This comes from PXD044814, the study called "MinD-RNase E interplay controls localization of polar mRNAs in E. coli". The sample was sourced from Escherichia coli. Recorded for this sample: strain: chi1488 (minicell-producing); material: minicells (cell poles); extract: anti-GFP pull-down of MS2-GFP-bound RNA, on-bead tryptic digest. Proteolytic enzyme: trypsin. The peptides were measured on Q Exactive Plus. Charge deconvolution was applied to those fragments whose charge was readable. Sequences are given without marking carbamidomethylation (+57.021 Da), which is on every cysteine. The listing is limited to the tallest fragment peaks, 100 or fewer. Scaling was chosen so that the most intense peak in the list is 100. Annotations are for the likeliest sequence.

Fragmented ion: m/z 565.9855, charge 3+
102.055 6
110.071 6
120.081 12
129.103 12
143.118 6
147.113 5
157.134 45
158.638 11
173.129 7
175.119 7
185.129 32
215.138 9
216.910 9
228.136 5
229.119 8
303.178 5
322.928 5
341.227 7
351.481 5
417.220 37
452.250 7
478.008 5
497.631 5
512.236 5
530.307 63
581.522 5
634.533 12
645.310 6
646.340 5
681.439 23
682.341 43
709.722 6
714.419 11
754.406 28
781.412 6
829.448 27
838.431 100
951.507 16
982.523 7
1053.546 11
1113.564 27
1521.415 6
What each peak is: 175.119 = y(1); 303.178 = y(2); 417.220 = y(3); 530.307 = y(4); 714.419 = y(6); 829.448 = y(7); 754.406 = b(8); 982.523 = b(10); 1053.546 = b(11)
Leading candidate: (pyro)-QTGKTALAIDAIINQR, high, 99%
Chemical formula: C73H126N22O24
Monoisotopic mass: 1694.9315 Da
Precursor mass error: +1.8 ppm
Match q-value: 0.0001
Source protein: ATP synthase subunit alpha (atpA, P0ABB2)
Protein positions: 172-187
Protein's organism: Escherichia coli
Order not fixed by the main ion series: Q1-A8